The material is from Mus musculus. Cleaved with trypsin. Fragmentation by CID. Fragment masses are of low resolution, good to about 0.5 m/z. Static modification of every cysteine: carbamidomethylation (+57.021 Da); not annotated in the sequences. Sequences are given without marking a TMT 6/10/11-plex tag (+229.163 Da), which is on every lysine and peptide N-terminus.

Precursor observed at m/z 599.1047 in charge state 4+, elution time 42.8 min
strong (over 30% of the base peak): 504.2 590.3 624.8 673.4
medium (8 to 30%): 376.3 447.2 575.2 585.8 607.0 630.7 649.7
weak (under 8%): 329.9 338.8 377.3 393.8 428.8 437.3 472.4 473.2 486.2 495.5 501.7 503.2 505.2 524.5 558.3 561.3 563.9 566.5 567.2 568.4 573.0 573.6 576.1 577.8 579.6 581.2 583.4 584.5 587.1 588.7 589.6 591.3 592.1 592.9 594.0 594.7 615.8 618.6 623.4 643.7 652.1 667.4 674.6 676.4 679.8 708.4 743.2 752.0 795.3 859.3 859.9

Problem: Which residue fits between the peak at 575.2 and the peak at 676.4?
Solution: Gap of 101.2 observed, consistent with residue mass 101.0 for threonine (T).

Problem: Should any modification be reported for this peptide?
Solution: The answer is no.

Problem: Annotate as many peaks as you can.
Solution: [(376.3, "y1"), (377.3, "y1 iso1"), (447.2, "y2"), (504.2, "y3"), (505.2, "y3 iso1"), (575.2, "y4"), (576.1, "y4 iso1"), (676.4, "y5"), (708.4, "b10^2+"), (752.0, "b11^2+"), (795.3, "b12^2+")]

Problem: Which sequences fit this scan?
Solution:
1. KGNVSTISGLSSQTAGAK - 0.99

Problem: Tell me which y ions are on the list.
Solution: y1, y2, y3, y4 and y5.

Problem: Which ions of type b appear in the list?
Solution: b10, b11 and b12.